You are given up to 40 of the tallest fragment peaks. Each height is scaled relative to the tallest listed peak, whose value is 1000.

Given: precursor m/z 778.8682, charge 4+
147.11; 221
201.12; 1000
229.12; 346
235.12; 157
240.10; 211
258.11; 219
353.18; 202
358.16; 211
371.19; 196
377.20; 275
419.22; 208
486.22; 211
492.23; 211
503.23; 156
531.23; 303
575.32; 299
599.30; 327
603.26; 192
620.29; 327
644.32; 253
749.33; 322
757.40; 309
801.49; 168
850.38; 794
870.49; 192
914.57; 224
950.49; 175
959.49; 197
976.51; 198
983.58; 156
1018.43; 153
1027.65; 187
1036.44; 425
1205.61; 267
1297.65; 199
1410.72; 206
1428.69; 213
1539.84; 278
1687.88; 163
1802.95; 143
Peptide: DLEQLLPHKPQLFQDNC(cam)GETEQDTEK - very likely, 90%
Calculated mass: 3111.4455 Da | Precursor error: -0.6 ppm | Share of listed intensity explained: 60% | Neutral mass: 3111.444 Da | Order not shown by the fragments: D1-L2, L6-D15, N16-C17, G18-E19, T24-E25
Fragment ions: y1 147.11 | a2 201.12 | b2 229.12 | int. PH 235.12 | int. EQ-H2O 240.10 | int. EQ 258.11 | int. LEQ-H2O 353.18 | b3 358.16 | int. LEQ 371.19 | y3 377.20 | b4 486.22 | y4 492.23 | b5 599.30 | y5-NH3 603.26 | y5 620.29 | y6 749.33 | y7 850.38 | b16-NH3^2 950.49 | y9-H2O 1018.43 | y9 1036.44 | b15 1802.95

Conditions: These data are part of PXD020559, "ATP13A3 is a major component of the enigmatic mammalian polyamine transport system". Taxonomy: Cricetulus griseus. Sample conditions: strain: CHO cells; material: cells; extract: membrane fraction. The digest was prepared with trypsin. MS instrument: Q Exactive HF. These are deconvoluted peaks, so an ion of higher charge, the precursor included, can appear at its 1+ m/z.